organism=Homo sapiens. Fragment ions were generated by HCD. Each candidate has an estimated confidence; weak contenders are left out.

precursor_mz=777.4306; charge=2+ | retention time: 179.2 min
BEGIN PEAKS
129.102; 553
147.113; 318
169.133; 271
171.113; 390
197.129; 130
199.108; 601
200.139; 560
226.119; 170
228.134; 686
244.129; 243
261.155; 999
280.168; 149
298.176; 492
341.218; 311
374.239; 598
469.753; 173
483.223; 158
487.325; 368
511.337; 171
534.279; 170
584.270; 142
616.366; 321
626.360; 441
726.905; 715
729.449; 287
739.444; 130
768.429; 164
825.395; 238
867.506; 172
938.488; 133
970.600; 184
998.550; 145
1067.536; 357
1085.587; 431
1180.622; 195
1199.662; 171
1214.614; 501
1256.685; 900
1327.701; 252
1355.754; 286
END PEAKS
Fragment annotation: y1 147.113, y2 261.155, y3 374.239, y4 487.325, y5 616.366, y6 729.449, y8 970.600, y10 1199.662, y11 1256.685, y12 1355.754, y13^2 726.905, b2 199.108, b3 298.176, b6 584.270, b9 938.488, b10 1067.536, b11 1180.622, y1-H2O 129.102, y2-NH3 244.129, b3-H2O 280.168, a2 171.113, precursor-H2O^2 768.429, int(PV-CO) 169.133, int(PV) 197.129, int(LN-CO) 200.139, int(LN) 228.134, int(ILN) 341.218
Leading candidate: TPVGNDQLLEILNK (very high)
Chemical formula: C68H116N18O23
Calculated mass: 1552.8461 Da
Error: +0.4 ppm
Share of listed intensity explained: 77%
Bonds covered: 11 of 13
Protein: Periostin (POSTN, Q15063)
Location: 633-646
Species: Homo sapiens
Neutral mass: 1552.847 Da